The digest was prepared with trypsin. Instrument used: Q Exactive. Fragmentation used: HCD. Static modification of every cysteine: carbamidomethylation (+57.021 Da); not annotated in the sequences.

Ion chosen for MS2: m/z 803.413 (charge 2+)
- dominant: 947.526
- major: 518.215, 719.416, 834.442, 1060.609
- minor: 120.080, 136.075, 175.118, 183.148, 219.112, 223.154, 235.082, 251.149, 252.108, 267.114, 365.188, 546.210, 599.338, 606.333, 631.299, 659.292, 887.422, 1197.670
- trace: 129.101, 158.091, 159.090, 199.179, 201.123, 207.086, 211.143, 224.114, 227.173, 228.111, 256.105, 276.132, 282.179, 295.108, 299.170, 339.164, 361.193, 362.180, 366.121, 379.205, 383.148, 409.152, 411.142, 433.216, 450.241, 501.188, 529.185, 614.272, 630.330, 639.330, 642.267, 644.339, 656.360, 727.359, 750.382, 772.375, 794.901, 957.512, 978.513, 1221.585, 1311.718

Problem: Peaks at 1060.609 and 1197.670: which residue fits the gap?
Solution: Gap of 137.061 observed, consistent with residue mass 137.059 for histidine (H).

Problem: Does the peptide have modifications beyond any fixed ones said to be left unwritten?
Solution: The answer is no.

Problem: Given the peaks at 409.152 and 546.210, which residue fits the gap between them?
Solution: A residue mass of 137.059, that of histidine (H), matches the observed gap of 137.058.

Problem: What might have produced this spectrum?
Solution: YMNHLIDIGVAGFR, high

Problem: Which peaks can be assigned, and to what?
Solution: [(120.080, "immonium F"), (136.075, "immonium Y"), (158.091, "y1-NH3"), (175.118, "y1"), (199.179, "LI-CO internal"), (223.154, "HL-CO internal"), (224.114, "NH-CO internal"), (227.173, "LI internal"), (251.149, "HL internal"), (252.108, "NH internal"), (267.114, "a2"), (276.132, "AGF internal"), (295.108, "b2"), (362.180, "y3-NH3"), (365.188, "NHL internal"), (379.205, "y3"), (383.148, "MNH internal"), (409.152, "b3"), (433.216, "y4-NH3"), (450.241, "y4"), (518.215, "a4"), (529.185, "b4-NH3"), (546.210, "b4"), (599.338, "y11++"), (606.333, "y6"), (631.299, "a5"), (642.267, "b5-NH3"), (656.360, "y12++"), (659.292, "b5"), (719.416, "y7"), (772.375, "b6"), (794.901, "parent-NH3++"), (834.442, "y8"), (947.526, "y9"), (1060.609, "y10"), (1197.670, "y11"), (1311.718, "y12")]

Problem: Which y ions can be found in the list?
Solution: y1, y3, y4, y6, y7, y8, y9, y10, y11 and y12.

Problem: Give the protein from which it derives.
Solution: Pancreatic alpha-amylase (AMY2A, P04746), residues 197 to 210 (other genes whose proteins hold it: 2).